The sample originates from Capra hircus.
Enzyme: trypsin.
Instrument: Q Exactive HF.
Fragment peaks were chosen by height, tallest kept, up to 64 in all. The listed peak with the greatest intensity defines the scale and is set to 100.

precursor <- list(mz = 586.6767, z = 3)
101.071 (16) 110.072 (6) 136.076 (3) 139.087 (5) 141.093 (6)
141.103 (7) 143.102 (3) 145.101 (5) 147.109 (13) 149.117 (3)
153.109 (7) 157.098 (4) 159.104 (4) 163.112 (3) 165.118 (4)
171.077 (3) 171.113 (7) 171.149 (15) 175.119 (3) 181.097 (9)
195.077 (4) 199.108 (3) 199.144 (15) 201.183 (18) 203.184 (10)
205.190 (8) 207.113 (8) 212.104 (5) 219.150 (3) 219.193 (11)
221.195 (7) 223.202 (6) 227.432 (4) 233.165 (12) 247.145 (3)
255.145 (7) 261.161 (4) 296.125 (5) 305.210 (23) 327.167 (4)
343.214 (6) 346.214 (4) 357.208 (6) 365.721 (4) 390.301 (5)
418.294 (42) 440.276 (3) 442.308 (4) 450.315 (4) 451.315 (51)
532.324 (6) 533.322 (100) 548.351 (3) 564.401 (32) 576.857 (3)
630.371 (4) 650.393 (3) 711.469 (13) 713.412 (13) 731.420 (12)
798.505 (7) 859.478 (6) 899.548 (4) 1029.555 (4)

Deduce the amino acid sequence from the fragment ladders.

The precursor, m/z 586.6767 with charge state 3+, has neutral mass 1757.008 Da.

y series, reading in from the C-terminus, initial value water plus a proton (19.018):
y1 451.315: +432.297 = K(+304.21)
y2 564.401: +113.086 = L/I
y3 711.469: +147.068 = F
y4 798.505: +87.036 = S
y5 899.548: +101.043 = T
MH+ - last y ion: 858.47 = residues left unassigned

b series, read from the N-terminus, beginning at a proton (1.007):
b1 418.294: +417.287 = L/I with the terminal +304.21
b2 533.322: +115.028 = D
b3 630.371: +97.049 = P
b4 731.420: +101.049 = T
b5 859.478: +128.058 = Q

The peptide (itraq8)-LDPTQTSFLK(itraq8) is the match, with a theoretical mass of 1757.018 Da. Caveat: nothing in these steps tells L from I.

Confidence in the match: 0.99
Marked peaks: 101.071 = Imm-Q; 171.113 = internal PT-CO; 181.097 = internal PT-H2O; 199.108 = internal PT; 305.210 = tag ion; 327.167 = internal PTQ; 390.301 = a1+; 418.294 = b1+; 451.315 = y1+; 533.322 = b2+; 564.401 = y2+; 630.371 = b3+; 711.469 = y3+; 713.412 = b4-H2O+; 731.420 = b4+; 798.505 = y4+; 859.478 = b5+; 899.548 = y5+; 1029.555 = b7-H2O+